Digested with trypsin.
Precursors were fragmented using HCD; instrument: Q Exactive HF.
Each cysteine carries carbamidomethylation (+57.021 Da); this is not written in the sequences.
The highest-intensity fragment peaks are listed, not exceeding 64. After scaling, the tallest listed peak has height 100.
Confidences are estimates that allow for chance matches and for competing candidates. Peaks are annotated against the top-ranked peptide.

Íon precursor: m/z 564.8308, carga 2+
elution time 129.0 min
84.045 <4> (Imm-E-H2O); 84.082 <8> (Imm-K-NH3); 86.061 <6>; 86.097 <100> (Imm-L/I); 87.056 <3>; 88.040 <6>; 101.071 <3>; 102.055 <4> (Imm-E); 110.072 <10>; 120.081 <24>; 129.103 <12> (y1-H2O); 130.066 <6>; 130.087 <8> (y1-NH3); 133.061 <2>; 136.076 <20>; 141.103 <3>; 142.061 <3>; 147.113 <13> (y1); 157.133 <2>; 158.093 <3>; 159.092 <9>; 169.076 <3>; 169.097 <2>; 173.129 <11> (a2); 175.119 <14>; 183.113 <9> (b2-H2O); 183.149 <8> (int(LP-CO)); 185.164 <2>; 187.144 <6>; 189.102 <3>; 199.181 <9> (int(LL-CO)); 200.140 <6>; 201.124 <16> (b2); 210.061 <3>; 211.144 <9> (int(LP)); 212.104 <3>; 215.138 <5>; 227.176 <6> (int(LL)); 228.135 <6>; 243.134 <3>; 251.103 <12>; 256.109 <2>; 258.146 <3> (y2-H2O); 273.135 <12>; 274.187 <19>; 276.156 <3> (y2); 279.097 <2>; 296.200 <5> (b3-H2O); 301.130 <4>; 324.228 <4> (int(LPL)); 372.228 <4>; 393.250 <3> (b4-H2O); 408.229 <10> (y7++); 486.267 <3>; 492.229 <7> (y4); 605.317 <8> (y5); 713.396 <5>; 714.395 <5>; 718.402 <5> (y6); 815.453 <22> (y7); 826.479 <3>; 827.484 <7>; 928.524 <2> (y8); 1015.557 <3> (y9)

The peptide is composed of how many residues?
It has 10 residues.

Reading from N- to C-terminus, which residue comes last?
The residue is lysine (K).

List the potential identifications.
ISLPLLSEEK (0.99)

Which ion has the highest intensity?
m/z 86.097 is labelled Imm-L/I, which refers to the immonium ion of leucine or isoleucine.

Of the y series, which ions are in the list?
y1, y2, y4, y5, y6, y7, y8 and y9.

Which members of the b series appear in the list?
b2.

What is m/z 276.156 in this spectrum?
For m/z 276.156, the assignment is y2: the last 2 residues (EK), charge 1+.